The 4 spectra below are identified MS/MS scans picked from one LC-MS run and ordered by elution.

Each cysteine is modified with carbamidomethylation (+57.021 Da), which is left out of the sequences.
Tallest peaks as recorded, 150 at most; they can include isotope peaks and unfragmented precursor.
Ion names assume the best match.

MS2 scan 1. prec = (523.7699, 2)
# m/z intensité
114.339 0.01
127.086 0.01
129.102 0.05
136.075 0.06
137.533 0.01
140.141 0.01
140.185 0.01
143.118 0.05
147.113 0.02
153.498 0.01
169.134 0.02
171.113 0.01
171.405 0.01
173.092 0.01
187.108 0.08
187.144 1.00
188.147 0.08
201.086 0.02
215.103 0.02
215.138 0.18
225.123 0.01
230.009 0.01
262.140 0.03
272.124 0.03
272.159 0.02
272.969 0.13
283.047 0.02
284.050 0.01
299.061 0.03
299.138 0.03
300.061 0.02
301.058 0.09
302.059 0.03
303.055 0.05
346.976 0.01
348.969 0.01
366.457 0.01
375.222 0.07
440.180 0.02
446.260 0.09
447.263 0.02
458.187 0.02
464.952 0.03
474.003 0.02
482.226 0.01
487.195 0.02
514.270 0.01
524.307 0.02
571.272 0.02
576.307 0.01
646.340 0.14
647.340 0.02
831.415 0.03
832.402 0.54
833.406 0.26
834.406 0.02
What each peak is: y_1 147.113 | y_2 262.140 | y_3 375.222 | y_4 446.260 | y_6 646.340 | y_8 832.402 | b_2 215.138 | b_3 272.159 | y_1-H2O 129.102 | a_2 187.144 | int. LG-CO 143.118 | int. LG 171.113 | int. Q[+0.9840]A-CO 173.092 | int. Q[+0.9840]A 201.086 | int. AEA 272.124 | a_2 iso1 188.147 | y_4 iso1 447.263 | y_6 iso1 647.340 | y_8 iso1 833.406 | y_8 iso2 834.406
Candidates: {"TLGQ[+0.9840]AEALDK": "99%"}
Formula: C44H75N11O18
Theoretical neutral mass: 1045.5292 Da
Explained intensity: 74%
Backbone bonds with an ion: 7 of 9
Taxon: Homo sapiens
Order taken from the database: T1-L2, A5-E6

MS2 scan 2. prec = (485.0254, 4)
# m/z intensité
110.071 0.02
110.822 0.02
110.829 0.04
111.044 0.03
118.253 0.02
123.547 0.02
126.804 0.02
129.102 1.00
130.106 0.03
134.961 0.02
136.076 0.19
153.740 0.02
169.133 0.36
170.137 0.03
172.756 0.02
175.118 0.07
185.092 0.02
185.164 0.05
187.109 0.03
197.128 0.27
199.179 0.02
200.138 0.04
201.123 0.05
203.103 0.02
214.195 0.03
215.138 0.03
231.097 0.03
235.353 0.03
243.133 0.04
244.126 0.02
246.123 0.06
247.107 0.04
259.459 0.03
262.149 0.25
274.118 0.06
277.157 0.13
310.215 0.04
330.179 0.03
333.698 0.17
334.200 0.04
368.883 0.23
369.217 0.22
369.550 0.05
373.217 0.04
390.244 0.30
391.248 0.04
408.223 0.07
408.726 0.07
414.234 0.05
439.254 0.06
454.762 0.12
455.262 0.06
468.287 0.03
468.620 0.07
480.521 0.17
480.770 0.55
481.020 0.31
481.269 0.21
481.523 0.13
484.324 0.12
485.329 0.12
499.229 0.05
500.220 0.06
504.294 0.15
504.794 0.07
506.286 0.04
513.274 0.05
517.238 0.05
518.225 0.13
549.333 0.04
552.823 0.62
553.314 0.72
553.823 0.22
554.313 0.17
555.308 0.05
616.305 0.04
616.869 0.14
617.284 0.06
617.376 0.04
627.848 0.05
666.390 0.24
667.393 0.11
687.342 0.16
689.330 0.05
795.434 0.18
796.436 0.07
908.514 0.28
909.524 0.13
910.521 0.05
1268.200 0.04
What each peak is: y_1 175.118 | y_2 262.149 | y_3 390.244 | y_4 553.314 | y_4²⁺ 277.157 | y_5 666.390 | y_5²⁺ 333.698 | y_6 795.434 | y_7 908.514 | y_7²⁺ 454.762 | y_8²⁺ 504.294 | y_9²⁺ 552.823 | y_9³⁺ 368.883 | y_10²⁺ 616.869 | y_12³⁺ 468.287 | y_3-NH3 373.217 | y_3-NH3²⁺ 187.109 | b_2-H2O 274.118 | b_4-H2O 517.238 | b_4-NH3 518.225 | b_5-H2O 616.305 | b_5-NH3 617.284 | b_6-H2O 687.342 | b_7-H2O²⁺ 408.223 | b_9-H2O²⁺ 506.286 | parent-H2O⁴⁺ 480.521 | parent-NH3⁴⁺ 480.770 | int. PV-CO 169.133 | int. PV 197.128 | int. AK 200.138 | int. IE-CO 215.138 | int. IE 243.133 | int. KD 244.126 | int. KDVA 414.234 | int. PVIE 439.254 | Y immonium 136.076 | int. PV-CO iso1 170.137 | y_5²⁺ iso1 334.200 | y_9³⁺ iso1 369.217 | y_9³⁺ iso2 369.550 | y_3 iso1 391.248 | b_7-H2O²⁺ iso1 408.726 | y_7²⁺ iso1 455.262 | parent-NH3⁴⁺ iso1 481.020 | parent-NH3⁴⁺ iso2 481.269 | parent-NH3⁴⁺ iso3 481.523 | y_8²⁺ iso1 504.794 | y_4 iso1 554.313 | y_10²⁺ iso1 617.376 | y_5 iso1 667.393 | y_6 iso1 796.436 | y_7 iso1 909.524 | y_7 iso2 910.521
Candidates: {"QYKDVAKPVIELYKSR": "99%"}
Formula: C89H145N23O25
Theoretical neutral mass: 1936.0782 Da
Explained intensity: 75%
Backbone bonds with an ion: 11 of 15
Taxon: Homo sapiens
Order taken from the database: Q1-D4, V5-A6

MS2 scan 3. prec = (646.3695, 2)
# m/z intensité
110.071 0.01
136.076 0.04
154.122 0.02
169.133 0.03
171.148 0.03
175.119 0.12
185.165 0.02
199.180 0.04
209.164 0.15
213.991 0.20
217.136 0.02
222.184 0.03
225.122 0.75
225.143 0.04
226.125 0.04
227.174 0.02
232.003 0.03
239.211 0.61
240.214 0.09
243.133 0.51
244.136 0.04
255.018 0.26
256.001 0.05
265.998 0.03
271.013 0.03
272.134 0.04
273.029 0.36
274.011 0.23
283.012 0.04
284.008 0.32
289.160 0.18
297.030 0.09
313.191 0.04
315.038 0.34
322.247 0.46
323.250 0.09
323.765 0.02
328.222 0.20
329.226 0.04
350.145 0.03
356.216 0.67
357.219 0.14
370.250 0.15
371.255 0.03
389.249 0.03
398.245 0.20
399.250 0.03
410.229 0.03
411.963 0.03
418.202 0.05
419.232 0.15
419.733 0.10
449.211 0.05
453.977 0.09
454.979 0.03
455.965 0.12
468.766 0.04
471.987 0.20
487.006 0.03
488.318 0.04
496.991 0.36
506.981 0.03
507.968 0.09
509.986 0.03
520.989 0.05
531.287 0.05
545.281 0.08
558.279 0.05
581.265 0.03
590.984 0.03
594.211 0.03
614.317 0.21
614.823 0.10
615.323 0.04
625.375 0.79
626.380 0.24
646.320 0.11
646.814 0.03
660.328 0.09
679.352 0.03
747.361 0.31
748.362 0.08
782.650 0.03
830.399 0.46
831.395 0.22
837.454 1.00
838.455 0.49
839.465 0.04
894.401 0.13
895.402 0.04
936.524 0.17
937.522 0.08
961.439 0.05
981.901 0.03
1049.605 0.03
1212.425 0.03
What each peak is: y_1 175.119 | y_3 389.249 | y_4 488.318 | y_5 625.375 | y_5²⁺ 313.191 | y_7 837.454 | y_7²⁺ 419.232 | y_8 936.524 | y_8²⁺ 468.766 | y_9 1049.605 | b_2 243.133 | b_3 356.216 | y_7-H2O²⁺ 410.229 | b_2-H2O 225.122 | a_3 328.222 | int. LL-CO 199.180 | int. LL 227.174 | int. PDH 350.145 | int. VPDH 449.211 | H immonium 110.071 | b_2-H2O iso1 226.125 | b_2 iso1 244.136 | a_3 iso1 329.226 | b_3 iso1 357.219 | y_7²⁺ iso1 419.733 | y_5 iso1 626.380 | y_7 iso1 838.455 | y_7 iso2 839.465 | y_8 iso1 937.522
Candidates: {"[+42.0106]-SLLVPDHVITR": "99%"}
Formula: C58H98N16O17
Theoretical neutral mass: 1290.7296 Da
Explained intensity: 44%
Backbone bonds with an ion: 7 of 10
Taxon: Homo sapiens
Order taken from the database: S1-L2, P5-D6, I9-T10

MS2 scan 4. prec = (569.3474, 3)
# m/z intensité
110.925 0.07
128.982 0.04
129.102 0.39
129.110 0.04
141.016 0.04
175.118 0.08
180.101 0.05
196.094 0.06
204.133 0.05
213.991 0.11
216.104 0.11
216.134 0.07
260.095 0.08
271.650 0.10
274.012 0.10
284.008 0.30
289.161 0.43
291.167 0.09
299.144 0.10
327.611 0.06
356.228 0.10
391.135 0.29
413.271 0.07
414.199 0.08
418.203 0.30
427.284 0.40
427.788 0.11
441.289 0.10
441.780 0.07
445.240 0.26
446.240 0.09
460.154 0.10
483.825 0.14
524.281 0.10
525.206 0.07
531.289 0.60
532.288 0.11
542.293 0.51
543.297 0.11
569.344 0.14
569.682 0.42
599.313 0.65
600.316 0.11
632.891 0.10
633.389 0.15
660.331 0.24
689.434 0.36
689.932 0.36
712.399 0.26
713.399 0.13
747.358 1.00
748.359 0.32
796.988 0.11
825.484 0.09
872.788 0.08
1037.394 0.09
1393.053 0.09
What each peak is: y_2 204.133 | y_3 291.167 | y_5 445.240 | y_6 542.293 | y_6²⁺ 271.650 | y_7 599.313 | y_8 712.399 | y_9 825.484 | y_13²⁺ 632.891 | y_14²⁺ 689.434 | y_16²⁺ 796.988 | b_6²⁺ 356.228 | y_1-H2O 129.102 | y_6-H2O 524.281 | y_5 iso1 446.240 | y_6 iso1 543.297 | y_7 iso1 600.316 | y_13²⁺ iso1 633.389 | y_14²⁺ iso1 689.932 | y_8 iso1 713.399
Candidates: {"[+42.0106]-ASKLLRAVILGPPGSGK": "99%"}
Formula: C77H136N22O21
Theoretical neutral mass: 1705.0250 Da
Explained intensity: 38%
Backbone bonds with an ion: 11 of 16
Taxon: Homo sapiens
Order taken from the database: S2-K3, L5-R6, A7-V8, P13-G14, G16-K17

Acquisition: The analysed material came from Homo sapiens. Proteolytic enzyme: trypsin. Fragmentation was done with HCD.